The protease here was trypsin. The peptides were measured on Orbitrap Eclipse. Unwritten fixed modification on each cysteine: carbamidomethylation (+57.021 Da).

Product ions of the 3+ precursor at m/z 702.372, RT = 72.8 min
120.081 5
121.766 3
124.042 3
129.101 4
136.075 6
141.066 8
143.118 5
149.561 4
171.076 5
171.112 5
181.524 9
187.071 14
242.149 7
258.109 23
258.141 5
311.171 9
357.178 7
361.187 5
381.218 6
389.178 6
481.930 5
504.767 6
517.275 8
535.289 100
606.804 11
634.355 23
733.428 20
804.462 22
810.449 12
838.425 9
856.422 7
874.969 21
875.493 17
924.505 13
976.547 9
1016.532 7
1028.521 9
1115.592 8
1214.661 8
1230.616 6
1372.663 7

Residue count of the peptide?
Number of residues: 21.

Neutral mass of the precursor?
Using (m/z − 1.00728) × 3, the mass is 2104.094 Da.

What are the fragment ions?
120.081 (Imm-F), 129.101 (y1-H2O), 143.118 (internal-AV-CO), 171.112 (internal-AV), 187.071 (b2), 242.149 (internal-AAV), 258.109 (b3), 357.178 (b4), 381.218 (y3), 517.275 (y5-H2O), 535.289 (y5), 606.804 (b12-H2O^2), 634.355 (y6), 733.428 (y7), 804.462 (y8), 810.449 (y16^2), 874.969 (y17^2), 875.493 (y9), 924.505 (y18^2), 976.547 (y10), 1028.521 (b10), 1230.616 (b12), 1372.663 (b14)

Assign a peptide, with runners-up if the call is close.
#1 ADAVEFRPAATTAAVVPGSFK (99%)

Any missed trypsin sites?
Zero missed sites.